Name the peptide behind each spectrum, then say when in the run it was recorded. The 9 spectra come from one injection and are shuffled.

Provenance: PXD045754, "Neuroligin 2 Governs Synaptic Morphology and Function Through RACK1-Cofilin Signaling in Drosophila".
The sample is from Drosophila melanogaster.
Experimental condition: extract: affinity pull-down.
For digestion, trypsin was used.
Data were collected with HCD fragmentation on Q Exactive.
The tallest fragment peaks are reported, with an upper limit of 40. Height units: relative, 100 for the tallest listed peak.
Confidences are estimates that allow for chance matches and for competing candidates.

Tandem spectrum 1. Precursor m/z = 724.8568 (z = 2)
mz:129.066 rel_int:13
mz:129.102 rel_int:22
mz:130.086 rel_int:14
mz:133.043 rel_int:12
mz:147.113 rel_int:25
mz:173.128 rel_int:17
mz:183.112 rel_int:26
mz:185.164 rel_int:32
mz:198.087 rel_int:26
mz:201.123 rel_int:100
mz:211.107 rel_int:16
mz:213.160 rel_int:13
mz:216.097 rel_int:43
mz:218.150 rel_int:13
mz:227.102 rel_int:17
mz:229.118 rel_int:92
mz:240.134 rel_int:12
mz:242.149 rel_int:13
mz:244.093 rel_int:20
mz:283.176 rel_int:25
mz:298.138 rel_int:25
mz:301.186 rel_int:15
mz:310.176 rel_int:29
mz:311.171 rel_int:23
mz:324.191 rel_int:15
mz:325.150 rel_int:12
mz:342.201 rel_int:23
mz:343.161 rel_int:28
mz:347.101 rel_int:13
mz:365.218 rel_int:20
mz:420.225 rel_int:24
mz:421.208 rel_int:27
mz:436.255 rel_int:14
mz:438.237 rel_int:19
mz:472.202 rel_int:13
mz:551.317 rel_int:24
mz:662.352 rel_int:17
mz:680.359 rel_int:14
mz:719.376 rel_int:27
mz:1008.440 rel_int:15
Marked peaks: y(1) 147.11; y(2) 218.15; y(3) 365.22; y(4) 436.26; y(6) 662.35; y(7) 719.38; y(9) 1008.44; b(2) 229.12; b(3) 342.20; y(1)-H2O 129.10; y(1)-NH3 130.09; b(2)-H2O 211.11; b(3)-H2O 324.19; a(2) 201.12; internal VL-CO 185.16; internal VL 213.16; internal PE 227.10; internal PEA 298.14; internal C(cam)EG 347.10; imm(C(cam)) 133.04
Proposed peptide: EVLVC(cam)EGPEAFAK (99%)
Looks chimeric with: AGSLVENVEIQYK/2 at m/z 725.38, with b(2) 129.07; b(3) 216.10; y(2) 310.18; y(3) 438.24; y(4) 551.32; y(5) 680.36
RT: 54.6 min

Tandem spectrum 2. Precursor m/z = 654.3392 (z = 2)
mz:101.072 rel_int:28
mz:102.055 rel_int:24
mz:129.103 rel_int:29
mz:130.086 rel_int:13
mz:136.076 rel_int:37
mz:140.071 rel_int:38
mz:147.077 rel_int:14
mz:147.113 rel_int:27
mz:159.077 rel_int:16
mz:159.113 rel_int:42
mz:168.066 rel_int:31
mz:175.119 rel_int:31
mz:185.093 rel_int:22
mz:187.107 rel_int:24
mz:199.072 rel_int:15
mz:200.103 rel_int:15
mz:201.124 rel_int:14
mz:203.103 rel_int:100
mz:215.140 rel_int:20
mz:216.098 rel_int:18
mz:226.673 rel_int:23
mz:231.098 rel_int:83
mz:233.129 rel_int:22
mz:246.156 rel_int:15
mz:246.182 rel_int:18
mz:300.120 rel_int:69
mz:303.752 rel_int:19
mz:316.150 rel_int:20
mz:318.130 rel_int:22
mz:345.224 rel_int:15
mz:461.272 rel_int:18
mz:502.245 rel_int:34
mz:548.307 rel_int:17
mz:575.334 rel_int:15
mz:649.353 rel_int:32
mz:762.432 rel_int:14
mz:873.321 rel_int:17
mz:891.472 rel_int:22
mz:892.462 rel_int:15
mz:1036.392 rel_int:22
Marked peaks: y(1) 147.11; y(2) 246.18; y(4) 461.27; y(5) 548.31; y(6) 649.35; y(7) 762.43; y(8) 891.47; b(2) 231.10; b(3) 318.13; y(1)-H2O 129.10; y(1)-NH3 130.09; b(3)-H2O 300.12; a(2) 203.10; internal SV-CO 159.11; internal SV 187.11; internal IT 215.14; internal SQ 216.10; internal ESV 316.15; imm(Q) 101.07; imm(E) 102.06
Proposed peptide: TESVEITSSQVK (99%)
RT: 28.5 min

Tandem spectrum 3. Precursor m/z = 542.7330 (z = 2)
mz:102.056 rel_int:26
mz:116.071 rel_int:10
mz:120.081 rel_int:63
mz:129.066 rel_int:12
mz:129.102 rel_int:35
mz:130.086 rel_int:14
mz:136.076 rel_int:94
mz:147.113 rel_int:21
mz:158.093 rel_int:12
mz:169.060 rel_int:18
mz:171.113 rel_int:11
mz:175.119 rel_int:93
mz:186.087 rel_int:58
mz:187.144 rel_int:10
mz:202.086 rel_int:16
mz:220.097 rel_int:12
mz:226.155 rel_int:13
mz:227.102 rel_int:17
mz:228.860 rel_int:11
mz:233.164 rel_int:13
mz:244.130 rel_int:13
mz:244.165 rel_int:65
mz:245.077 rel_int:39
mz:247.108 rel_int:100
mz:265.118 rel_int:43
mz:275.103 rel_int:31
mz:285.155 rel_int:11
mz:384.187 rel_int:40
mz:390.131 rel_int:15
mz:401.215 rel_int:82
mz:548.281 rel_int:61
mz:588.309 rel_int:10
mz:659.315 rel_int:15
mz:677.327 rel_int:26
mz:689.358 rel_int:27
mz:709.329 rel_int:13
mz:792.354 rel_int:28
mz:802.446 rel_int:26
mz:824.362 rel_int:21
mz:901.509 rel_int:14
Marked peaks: y(1) 175.12; y(3) 401.22; y(4) 548.28; y(5) 677.33; y(6) 792.35; y(1)-NH3 158.09; y(3)-NH3 384.19; y(5)-H2O 659.32; b(2)-H2O 275.10; b(3)-H2O 390.13; a(1) 102.06; a(2) 265.12; internal PE 227.10; internal DE 245.08; imm(F) 120.08; imm(Y) 136.08
Proposed peptide: EYDEFPER (99%)
RT: 33.1 min

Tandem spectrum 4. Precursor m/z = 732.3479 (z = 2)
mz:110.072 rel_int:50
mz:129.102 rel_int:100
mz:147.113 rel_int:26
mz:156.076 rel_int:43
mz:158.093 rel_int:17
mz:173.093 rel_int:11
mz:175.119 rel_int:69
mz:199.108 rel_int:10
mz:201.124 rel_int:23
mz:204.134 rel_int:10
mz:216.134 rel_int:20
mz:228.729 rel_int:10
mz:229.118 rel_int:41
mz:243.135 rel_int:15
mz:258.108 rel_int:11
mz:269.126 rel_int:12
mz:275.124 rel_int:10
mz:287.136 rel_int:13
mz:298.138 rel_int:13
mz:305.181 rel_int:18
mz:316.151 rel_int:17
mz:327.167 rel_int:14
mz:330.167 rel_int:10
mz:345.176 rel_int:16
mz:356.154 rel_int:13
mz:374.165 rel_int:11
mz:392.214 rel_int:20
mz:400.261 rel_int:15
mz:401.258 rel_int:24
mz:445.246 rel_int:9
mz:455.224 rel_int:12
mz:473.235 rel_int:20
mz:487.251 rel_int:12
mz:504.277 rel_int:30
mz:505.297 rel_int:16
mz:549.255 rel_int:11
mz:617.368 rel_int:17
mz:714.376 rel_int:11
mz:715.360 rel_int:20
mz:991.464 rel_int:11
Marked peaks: y(1) 156.08; y(5) 549.26; y(9) 991.46; b(2) 216.13; b(3) 345.18; b(4) 473.24; b(6) 715.36; y(2)-H2O 275.12; b(2)-NH3 199.11; b(3)-H2O 327.17; b(4)-H2O 455.22; imm(H) 110.07
Proposed peptide: SKEQLEAEAQGHH (99%)
RT: 16.9 min

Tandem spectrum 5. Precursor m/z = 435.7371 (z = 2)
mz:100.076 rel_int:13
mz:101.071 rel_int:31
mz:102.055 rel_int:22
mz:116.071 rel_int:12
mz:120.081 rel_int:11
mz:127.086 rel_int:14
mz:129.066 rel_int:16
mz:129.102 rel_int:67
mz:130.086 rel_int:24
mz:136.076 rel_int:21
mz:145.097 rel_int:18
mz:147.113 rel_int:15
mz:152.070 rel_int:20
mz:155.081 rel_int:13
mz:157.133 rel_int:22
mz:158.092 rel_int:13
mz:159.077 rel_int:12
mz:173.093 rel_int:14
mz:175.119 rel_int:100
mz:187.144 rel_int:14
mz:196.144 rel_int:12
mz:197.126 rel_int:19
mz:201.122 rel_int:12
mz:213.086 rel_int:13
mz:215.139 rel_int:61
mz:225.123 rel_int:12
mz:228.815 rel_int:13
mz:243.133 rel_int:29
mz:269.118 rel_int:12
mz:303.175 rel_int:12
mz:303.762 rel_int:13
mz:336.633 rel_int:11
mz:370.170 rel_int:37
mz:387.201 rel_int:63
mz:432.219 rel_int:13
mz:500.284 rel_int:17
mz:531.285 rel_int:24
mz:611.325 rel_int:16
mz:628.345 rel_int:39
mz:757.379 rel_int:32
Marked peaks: y(1) 175.12; y(3) 387.20; y(4) 500.28; y(5) 628.35; y(6) 757.38; b(2) 243.13; y(1)-NH3 158.09; y(3)-NH3 370.17; y(5)-NH3 611.33; b(2)-H2O 225.12; a(2) 215.14; internal PD 213.09; imm(Q) 101.07; imm(E) 102.06
Proposed peptide: IEQLPDR (99%)
RT: 24.9 min

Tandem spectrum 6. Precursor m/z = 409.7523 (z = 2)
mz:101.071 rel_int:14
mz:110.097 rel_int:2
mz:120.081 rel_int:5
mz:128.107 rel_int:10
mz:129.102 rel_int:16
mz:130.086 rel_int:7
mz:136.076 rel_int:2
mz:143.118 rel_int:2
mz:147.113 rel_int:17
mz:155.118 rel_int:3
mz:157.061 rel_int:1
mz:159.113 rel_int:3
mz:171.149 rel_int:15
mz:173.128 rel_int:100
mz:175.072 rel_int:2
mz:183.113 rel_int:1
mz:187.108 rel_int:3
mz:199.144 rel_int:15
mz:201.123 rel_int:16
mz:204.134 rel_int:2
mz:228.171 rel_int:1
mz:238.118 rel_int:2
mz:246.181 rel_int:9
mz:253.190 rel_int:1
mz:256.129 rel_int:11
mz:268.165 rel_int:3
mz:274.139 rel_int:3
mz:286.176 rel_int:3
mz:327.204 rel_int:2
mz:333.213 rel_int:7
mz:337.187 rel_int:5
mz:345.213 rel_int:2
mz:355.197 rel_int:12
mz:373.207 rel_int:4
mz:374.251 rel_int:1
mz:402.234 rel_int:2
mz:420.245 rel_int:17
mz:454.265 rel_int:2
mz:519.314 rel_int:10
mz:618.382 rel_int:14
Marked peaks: y(1) 147.11; y(2) 246.18; y(3) 333.21; y(4) 420.25; y(5) 519.31; y(6) 618.38; b(2) 201.12; y(1)-H2O 129.10; y(1)-NH3 130.09; y(2)-H2O 228.17; y(4)-H2O 402.23; b(2)-H2O 183.11; a(2) 173.13; internal SS-H2O 157.06; internal VS-CO 159.11; internal VV-CO 171.15; internal SS 175.07; internal VS 187.11; internal VV 199.14; internal VSS-H2O 256.13; internal VVS-H2O 268.17; internal VSS 274.14; internal VVS 286.18; internal VVSS 373.21
Proposed peptide: TVVVSSVK (99%)
RT: 22.3 min

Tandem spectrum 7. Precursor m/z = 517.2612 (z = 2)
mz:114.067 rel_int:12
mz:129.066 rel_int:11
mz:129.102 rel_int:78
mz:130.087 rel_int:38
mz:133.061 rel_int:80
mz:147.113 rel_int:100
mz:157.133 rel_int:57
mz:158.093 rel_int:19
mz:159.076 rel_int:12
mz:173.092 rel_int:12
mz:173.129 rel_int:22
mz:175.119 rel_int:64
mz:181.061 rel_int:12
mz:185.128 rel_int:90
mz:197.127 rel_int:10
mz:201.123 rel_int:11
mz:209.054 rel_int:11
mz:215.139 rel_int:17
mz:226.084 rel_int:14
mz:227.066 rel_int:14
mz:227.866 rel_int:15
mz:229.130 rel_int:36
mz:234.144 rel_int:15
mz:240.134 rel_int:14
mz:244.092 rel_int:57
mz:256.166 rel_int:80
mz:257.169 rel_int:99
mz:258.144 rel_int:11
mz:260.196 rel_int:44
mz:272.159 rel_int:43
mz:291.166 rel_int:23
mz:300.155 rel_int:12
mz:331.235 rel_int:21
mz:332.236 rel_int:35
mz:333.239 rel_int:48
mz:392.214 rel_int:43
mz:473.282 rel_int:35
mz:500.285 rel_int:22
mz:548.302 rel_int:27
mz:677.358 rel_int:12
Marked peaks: y(1) 147.11; y(2) 234.14; y(3) 291.17; y(4) 392.21; y(6) 548.30; b(2) 244.09; y(1)-H2O 129.10; y(1)-NH3 130.09; b(2)-H2O 226.08; b(2)-NH3 227.07; internal GVT-H2O 240.13; internal GVT 258.14; internal LEG 300.16
Proposed peptide: DQLEGVTGSK (99%)
RT: 22.6 min

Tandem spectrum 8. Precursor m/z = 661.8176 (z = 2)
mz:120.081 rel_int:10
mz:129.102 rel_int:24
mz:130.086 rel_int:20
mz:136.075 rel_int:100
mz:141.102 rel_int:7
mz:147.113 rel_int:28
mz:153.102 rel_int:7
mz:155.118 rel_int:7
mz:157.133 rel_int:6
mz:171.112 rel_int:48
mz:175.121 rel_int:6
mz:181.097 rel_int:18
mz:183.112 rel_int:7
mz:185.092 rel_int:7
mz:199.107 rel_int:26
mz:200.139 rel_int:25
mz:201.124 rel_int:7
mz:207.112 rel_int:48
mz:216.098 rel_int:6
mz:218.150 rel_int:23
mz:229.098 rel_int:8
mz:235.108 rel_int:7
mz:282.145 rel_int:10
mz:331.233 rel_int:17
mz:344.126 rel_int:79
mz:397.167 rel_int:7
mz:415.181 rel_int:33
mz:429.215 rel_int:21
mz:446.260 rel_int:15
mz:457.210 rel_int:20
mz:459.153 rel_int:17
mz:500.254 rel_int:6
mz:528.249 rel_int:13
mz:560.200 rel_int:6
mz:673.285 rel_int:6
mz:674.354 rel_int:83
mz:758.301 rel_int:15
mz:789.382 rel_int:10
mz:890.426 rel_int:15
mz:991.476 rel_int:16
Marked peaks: y(1) 147.11; y(2) 218.15; y(3) 331.23; y(4) 446.26; y(6) 674.35; y(7) 789.38; y(8) 890.43; y(9) 991.48; b(2) 235.11; y(1)-H2O 129.10; y(1)-NH3 130.09; y(2)-H2O 200.14; y(2)-NH3 201.12; a(2) 207.11; internal PT-CO 171.11; internal PT-H2O 181.10; internal PT 199.11; internal DPM 344.13; internal PTTD 415.18; internal PMDI 457.21; internal DPMD 459.15; internal PMDIA 528.25; imm(Y) 136.08
Proposed peptide: YAPTTDPMDIAK (99%)
RT: 53.3 min

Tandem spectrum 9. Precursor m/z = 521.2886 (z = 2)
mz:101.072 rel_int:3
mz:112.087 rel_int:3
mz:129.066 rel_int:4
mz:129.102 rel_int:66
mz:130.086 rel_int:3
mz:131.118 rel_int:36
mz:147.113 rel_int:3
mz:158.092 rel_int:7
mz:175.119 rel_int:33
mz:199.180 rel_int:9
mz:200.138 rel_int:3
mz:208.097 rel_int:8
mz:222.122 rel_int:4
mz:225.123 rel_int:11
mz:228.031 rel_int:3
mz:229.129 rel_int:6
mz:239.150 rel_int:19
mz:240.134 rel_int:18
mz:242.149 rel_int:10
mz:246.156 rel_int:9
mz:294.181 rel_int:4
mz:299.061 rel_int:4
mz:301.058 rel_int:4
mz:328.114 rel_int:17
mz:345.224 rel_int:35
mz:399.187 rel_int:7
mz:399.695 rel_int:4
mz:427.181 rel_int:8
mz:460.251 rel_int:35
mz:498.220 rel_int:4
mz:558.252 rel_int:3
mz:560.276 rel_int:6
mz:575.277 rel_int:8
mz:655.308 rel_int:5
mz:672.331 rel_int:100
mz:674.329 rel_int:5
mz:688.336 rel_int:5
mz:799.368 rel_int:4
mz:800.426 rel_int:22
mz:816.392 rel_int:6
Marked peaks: y(1) 175.12; y(2) 246.16; y(3) 345.22; y(4) 460.25; y(5) 575.28; y(6) 672.33; y(7) 800.43; b(2) 242.15; y(1)-NH3 158.09; y(2)-NH3 229.13; y(5)-NH3 558.25; y(6)-NH3 655.31; b(2)-NH3 225.12; internal PDD 328.11; internal PDDV 427.18; internal PDDVA 498.22; imm(Q) 101.07; imm(R-NH3) 112.09
Proposed peptide: LQKPDDVAR (99%)
RT: 16.6 min